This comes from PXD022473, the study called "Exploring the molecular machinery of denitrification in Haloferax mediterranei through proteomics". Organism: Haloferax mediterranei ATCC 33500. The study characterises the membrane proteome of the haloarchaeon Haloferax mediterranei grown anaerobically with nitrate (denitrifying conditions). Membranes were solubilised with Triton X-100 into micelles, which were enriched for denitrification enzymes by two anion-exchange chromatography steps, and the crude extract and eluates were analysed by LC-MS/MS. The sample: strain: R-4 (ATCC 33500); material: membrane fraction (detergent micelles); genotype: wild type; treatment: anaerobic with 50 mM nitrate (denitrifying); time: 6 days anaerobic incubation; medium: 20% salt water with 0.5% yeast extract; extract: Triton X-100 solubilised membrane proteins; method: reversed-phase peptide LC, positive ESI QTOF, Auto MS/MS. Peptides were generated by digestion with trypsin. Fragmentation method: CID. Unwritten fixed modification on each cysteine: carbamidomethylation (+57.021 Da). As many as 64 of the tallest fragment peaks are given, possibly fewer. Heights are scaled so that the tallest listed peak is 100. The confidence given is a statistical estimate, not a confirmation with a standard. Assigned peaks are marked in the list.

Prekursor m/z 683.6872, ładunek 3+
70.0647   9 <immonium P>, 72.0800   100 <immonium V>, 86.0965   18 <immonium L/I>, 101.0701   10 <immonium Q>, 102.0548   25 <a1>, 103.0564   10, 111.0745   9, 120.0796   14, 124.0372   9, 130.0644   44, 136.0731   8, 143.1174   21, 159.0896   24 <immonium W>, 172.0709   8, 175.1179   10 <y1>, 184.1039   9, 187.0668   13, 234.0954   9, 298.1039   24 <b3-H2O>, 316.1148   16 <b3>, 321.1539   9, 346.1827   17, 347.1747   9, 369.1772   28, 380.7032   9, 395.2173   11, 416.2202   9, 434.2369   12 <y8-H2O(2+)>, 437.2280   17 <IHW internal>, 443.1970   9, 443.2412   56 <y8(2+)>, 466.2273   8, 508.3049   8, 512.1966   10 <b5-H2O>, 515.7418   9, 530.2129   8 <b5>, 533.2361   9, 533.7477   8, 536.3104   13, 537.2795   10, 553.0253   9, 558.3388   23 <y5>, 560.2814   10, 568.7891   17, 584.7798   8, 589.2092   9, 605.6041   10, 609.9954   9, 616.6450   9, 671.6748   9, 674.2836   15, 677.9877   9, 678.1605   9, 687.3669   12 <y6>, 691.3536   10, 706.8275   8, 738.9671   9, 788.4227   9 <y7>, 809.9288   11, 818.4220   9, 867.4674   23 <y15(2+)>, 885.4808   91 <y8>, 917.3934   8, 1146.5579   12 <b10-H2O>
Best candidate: EGEVDVIHWVPTEGVQVR
Conf.: good, 90%
Elemental formula: C91H141N25O29; Calculated monoisotopic mass: 2048.0327 Da; Matched intensity: 51%; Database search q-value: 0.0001; Protein: Glutamate--tRNA ligase (gltX, I3R853); Taxon: Haloferax mediterranei; Order taken from the database: E1-E3, V4-D5, V6-V10, G14-V17